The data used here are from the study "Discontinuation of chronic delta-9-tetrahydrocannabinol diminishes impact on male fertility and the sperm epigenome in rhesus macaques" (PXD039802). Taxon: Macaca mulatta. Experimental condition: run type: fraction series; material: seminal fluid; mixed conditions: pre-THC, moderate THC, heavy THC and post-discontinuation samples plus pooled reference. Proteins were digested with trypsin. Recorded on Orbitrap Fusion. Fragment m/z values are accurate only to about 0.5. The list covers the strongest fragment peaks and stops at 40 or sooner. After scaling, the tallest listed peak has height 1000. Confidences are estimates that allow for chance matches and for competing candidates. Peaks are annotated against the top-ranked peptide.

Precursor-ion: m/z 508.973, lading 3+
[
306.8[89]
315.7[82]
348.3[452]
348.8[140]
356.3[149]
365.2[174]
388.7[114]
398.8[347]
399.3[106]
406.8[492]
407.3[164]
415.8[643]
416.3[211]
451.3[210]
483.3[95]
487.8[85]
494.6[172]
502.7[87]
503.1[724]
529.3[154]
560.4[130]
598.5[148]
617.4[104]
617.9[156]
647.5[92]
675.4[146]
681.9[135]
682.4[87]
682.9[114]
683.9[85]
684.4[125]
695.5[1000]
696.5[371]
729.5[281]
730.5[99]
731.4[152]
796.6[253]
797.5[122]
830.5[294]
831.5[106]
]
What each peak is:
| m/z | ion |
|---|---|
| 315.7 | b3^2 |
| 348.3 | y3^2 |
| 356.3 | b4-18^2 |
| 365.2 | b4^2 |
| 398.8 | y4^2 |
| 406.8 | b5-18^2 |
| 415.8 | b5^2 |
| 451.3 | y1 |
| 503.1 | precursor-18^3 |
| 529.3 | b2 |
| 598.5 | y2 |
| 695.5 | y3 |
| 696.5 | y3 M+1 |
| 729.5 | b4 |
| 730.5 | b4 M+1 |
| 796.6 | y4 |
| 797.5 | y4 M+1 |
| 830.5 | b5 |
| 831.5 | b5 M+1 |
First choice: [+304.2071]-SHTVTPFK[+304.2071] - 99%
PTMs: a TMTpro tag on the N-terminus and a TMTpro tag on K8
Monoisotopic mass: 1523.8957 Da
Matched intensity: 70%
Observed mass: 1523.897 Da